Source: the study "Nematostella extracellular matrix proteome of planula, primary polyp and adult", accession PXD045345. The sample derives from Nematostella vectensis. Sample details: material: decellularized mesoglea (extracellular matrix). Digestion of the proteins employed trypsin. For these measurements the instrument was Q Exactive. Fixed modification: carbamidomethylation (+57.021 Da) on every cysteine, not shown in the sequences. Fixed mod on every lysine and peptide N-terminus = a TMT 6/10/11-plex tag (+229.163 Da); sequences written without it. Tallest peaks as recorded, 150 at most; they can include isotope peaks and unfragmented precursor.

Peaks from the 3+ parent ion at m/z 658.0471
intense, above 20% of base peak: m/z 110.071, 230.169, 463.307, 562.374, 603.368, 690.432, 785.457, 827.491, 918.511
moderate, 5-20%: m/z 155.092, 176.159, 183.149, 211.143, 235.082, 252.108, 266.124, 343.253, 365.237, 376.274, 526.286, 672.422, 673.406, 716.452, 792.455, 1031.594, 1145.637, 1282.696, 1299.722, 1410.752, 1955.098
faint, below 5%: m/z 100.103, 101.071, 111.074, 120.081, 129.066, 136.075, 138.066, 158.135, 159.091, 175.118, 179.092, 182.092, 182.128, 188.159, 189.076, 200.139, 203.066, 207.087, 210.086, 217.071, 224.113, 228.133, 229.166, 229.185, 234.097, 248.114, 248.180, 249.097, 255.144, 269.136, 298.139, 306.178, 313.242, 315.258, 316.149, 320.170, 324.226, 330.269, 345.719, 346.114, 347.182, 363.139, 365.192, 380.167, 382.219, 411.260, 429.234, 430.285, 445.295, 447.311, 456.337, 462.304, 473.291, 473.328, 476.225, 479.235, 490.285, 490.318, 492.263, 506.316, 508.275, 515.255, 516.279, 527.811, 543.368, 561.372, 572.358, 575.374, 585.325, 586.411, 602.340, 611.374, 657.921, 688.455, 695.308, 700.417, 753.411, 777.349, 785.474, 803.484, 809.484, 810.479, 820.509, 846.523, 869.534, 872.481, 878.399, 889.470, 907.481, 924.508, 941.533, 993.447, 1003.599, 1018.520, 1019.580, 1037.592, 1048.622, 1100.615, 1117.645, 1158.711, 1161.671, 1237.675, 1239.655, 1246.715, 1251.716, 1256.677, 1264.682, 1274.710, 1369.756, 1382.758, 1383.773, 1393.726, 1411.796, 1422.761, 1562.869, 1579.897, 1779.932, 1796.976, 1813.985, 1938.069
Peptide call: YPLLSDINHQVSK [confident]
Mods: only the fixed ones
Intensity explained: 74%
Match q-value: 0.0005
Order not shown by the fragments: none
Peaks accounted for: [(101.07, "Imm-Q"), (110.07, "Imm-H"), (111.07, "Imm-H isotope"), (136.08, "Imm-Y"), (183.15, "int. PL-CO"), (200.14, "int. IN-CO"), (203.07, "int. SD"), (211.14, "int. PL"), (224.11, "int. NH-CO"), (228.13, "int. IN"), (230.17, "cleaved tag"), (252.11, "int. NH"), (266.12, "int. HQ"), (298.14, "int. LSD-H2O"), (316.15, "int. LSD"), (324.23, "int. PLL"), (345.72, "y4++"), (365.19, "int. INH"), (365.24, "a1"), (376.27, "y1"), (380.17, "int. NHQ"), (411.26, "int. PLLS"), (429.23, "int. LLSD"), (445.30, "y2-H2O"), (463.31, "y2"), (479.24, "int. NHQV"), (490.29, "b2"), (526.29, "int. PLLSD"), (527.81, "y7++"), (562.37, "y3"), (575.37, "a3"), (585.33, "y8++"), (603.37, "b3"), (672.42, "y4-H2O"), (673.41, "y4-NH3"), (688.46, "a4"), (690.43, "y4"), (716.45, "b4"), (785.47, "b5-H2O"), (803.48, "b5"), (809.48, "y5-H2O"), (827.49, "y5"), (918.51, "b6"), (924.51, "y6-NH3"), (941.53, "y6"), (1003.60, "a7"), (1031.59, "b7"), (1037.59, "y7-NH3"), (1117.65, "a8"), (1145.64, "b8"), (1239.66, "y9-NH3"), (1256.68, "y9"), (1264.68, "b9-H2O"), (1282.70, "b9"), (1369.76, "y10"), (1382.76, "a10"), (1383.77, "a10 isotope"), (1393.73, "b10-NH3"), (1410.75, "b10"), (1562.87, "y12-NH3"), (1579.90, "y12")]